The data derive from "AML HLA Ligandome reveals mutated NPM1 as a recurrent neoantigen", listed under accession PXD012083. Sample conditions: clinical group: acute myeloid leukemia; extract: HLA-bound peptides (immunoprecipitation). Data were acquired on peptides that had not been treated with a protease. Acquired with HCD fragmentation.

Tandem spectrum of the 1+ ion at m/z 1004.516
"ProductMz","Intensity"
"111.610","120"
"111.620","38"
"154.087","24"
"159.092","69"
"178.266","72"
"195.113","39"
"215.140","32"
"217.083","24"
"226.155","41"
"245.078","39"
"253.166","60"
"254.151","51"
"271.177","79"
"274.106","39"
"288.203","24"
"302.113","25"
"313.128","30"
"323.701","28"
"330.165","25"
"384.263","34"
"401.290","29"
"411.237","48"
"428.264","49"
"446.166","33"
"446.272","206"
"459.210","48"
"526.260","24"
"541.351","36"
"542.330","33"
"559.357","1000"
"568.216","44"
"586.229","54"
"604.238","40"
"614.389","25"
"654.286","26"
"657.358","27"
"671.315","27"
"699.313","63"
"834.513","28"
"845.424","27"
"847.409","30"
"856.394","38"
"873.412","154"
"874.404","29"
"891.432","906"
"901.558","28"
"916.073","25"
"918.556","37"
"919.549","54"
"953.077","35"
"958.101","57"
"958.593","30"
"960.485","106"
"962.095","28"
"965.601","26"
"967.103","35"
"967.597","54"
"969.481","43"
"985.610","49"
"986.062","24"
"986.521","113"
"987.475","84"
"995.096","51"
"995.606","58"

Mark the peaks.
- y2 +RL, 288.203
- y3 +L, 401.290
- y5 +GT, 559.357
- b4, 446.166
- b6 +GT, 604.238
- b8 +LR, 873.412
- y5-H2O, 541.351
- y5-NH3, 542.330
- y6-NH3, 657.358
- b6-H2O, 586.229
- b7-H2O, 699.313
- b8-NH3, 856.394
- a8, 845.424
- int DGT, 274.106
- int GTLR, 428.264
- imm(W), 159.092

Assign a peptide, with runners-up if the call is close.
GSWDGTLRL (confidence 98%)

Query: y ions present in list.
y2, y3 and y5.

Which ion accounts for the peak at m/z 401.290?
Peak at m/z 401.290, assigned y3: the last 3 residues (LRL), charge 1+.

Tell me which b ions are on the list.
b4, b6 and b8.

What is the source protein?
Small ribosomal subunit protein RACK1 (RACK1, P63244), residues 81 to 89.